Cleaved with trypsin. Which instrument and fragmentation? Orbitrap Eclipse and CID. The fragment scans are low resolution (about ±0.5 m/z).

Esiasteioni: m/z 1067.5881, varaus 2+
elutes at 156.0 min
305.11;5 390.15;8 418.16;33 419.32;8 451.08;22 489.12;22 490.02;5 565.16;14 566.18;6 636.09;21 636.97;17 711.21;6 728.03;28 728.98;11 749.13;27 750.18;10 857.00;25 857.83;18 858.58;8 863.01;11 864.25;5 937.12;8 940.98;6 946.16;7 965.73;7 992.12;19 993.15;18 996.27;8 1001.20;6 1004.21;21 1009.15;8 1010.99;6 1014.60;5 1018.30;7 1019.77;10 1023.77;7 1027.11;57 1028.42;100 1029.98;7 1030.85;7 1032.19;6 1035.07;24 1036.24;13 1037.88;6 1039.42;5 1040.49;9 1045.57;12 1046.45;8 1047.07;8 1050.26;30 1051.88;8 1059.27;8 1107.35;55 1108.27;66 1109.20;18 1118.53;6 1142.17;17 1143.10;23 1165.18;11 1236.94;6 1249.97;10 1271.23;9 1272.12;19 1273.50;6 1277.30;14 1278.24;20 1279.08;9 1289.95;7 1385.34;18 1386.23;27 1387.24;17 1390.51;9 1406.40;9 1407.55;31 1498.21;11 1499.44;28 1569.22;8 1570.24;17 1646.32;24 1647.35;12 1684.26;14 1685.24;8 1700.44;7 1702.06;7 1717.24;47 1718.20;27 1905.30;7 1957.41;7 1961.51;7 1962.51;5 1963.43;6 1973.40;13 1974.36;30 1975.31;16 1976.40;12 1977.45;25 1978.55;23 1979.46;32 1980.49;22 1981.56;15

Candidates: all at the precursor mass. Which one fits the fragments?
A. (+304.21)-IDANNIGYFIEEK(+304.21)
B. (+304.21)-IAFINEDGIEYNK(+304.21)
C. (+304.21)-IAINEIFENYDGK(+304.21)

Candidate B: (+304.21)-IAFINEDGIEYNK(+304.21). b and y ions matched in the spectrum: 6 for A, 21 for B and 9 for C.

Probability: 99%
Fragment ions:
390.15 a1+
418.16 b1+
419.32 b1+ 13C
451.08 y1+
489.12 b2+
490.02 b2+ 13C
565.16 y2+
566.18 y2+ 13C
636.09 b3+
711.21 y3-NH3+
728.03 y3+
728.98 y3+ 13C
749.13 b4+
750.18 b4+ 13C
857.00 y4+
992.12 b6+
1027.11 y6+
1107.35 b7+
1142.17 y7+
1271.23 y8+
1277.30 b9+
1385.34 y9+
1406.40 b10+